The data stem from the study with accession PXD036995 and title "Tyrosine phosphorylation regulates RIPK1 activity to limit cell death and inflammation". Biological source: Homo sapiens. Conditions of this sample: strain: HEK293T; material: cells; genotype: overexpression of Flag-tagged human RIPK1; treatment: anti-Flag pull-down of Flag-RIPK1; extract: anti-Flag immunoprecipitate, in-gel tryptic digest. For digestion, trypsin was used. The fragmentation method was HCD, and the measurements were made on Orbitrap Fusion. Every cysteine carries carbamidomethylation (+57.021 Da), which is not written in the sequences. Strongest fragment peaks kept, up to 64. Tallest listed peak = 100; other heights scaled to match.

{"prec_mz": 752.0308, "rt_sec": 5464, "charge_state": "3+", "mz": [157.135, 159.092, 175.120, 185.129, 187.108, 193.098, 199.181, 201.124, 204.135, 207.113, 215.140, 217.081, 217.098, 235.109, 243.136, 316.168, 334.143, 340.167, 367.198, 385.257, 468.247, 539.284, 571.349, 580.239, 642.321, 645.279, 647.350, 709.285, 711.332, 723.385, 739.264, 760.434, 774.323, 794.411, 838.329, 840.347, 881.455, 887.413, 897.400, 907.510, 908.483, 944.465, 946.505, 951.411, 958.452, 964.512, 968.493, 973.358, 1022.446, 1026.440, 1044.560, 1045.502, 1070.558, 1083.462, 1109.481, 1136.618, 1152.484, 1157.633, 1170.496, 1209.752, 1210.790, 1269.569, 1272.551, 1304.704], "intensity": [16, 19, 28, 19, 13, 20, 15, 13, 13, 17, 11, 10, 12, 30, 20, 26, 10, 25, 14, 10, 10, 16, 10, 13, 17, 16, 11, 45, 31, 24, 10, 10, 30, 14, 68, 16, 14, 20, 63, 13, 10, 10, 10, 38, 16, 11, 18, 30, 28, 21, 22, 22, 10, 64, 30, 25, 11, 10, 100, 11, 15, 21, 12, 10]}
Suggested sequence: LATTALYFTYSALEEEM[+15.9949]ER
Estimated probability: 99%
Not ruled out: none in contention
PTMs: oxidation on M17 | Chemical formula: C100H152N22O35S | Share of listed intensity explained: 27% | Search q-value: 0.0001 | Protein's organism: Homo sapiens | Precursor neutral mass: 2253.071 Da | Stretches of unproven order: L1-A2, T3-L6, Y7-T9, E16-E18
Peaks accounted for:
a2: 157.14
y1: 175.12
b2: 185.13
y3-H2O 2+: 217.10
b6: 571.35
y4: 580.24
y5: 709.29
y6: 838.33
y7-CH4SO: 887.41
y7: 951.41
y8-CH4SO: 958.45
b9-H2O: 964.51
y8: 1022.45
y9: 1109.48
y10: 1272.55
Apparently also in the isolation window: FSVSGEGEGDATYGK (2+, m/z 752.33): y2 204.14, b2 235.11, y3 367.20, y4 468.25, y5 539.28, y7 711.33, y9 897.40, y10 1026.44, y11 1083.46, y12 1170.50, y13 1269.57